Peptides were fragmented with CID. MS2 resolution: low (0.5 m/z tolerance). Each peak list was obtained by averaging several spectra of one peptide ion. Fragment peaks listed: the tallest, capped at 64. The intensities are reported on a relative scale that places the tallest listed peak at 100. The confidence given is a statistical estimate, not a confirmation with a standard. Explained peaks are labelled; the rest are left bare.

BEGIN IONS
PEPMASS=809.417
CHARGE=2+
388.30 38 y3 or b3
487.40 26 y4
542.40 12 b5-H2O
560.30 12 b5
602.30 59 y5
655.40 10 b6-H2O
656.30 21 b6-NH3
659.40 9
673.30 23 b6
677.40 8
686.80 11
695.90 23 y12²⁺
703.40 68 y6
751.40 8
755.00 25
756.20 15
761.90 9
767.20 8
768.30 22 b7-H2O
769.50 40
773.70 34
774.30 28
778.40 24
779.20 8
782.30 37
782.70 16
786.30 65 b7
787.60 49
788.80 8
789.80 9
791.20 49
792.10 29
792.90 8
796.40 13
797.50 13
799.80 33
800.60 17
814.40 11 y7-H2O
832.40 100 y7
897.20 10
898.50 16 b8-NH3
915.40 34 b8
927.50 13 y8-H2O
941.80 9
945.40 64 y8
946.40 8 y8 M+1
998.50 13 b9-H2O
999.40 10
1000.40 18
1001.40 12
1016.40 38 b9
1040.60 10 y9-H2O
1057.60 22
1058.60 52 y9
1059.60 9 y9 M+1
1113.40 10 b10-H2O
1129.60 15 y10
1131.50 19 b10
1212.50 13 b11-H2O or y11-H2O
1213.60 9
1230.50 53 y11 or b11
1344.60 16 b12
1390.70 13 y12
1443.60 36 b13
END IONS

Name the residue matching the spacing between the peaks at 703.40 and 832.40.
Difference 129.00, in line with glutamate (E) (residue mass 129.04).

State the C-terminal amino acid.
R, that is, arginine.

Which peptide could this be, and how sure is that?
NIC(cam)TALLETDVNVR 0.99

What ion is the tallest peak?
Identity of m/z 832.40: y7 - the last 7 residues (ETDVNVR), charge 1+.